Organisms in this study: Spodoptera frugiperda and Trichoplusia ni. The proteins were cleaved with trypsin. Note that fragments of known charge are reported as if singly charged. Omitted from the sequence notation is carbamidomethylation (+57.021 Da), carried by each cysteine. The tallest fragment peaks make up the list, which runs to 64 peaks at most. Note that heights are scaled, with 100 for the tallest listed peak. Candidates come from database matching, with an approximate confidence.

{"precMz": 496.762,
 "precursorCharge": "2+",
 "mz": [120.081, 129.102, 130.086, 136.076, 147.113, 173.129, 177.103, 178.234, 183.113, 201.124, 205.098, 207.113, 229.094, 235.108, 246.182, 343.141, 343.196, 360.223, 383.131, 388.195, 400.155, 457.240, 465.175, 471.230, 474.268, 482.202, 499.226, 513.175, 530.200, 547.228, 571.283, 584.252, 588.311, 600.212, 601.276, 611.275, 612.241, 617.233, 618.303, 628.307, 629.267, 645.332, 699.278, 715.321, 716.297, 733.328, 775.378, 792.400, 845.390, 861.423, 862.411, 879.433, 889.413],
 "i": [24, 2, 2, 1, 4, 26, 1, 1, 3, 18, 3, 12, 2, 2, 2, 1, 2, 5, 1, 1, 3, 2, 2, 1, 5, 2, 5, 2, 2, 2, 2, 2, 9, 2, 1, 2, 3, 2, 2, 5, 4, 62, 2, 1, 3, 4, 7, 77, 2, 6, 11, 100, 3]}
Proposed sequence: ISFGNNNVK - firm
Monoisotopic mass: 991.5087 Da | Intensity explained: 88% | Precursor neutral mass: 991.509 Da
Peaks accounted for:
147.11,y1
246.18,y2
360.22,y3
474.27,y4
588.31,y5
645.33,y6
792.40,y7
879.43,y8
201.12,b2
129.10,y1-H2O
130.09,y1-NH3
343.20,y3-NH3
457.24,y4-NH3
571.28,y5-NH3
628.31,y6-NH3
775.38,y7-NH3
388.20,y7-NH3++
861.42,y8-H2O
862.41,y8-NH3
183.11,b2-H2O
173.13,a2
177.10,internal FG-CO
205.10,internal FG
207.11,internal SF-CO
229.09,internal NN
235.11,internal SF
400.16,internal GNNN
120.08,immonium F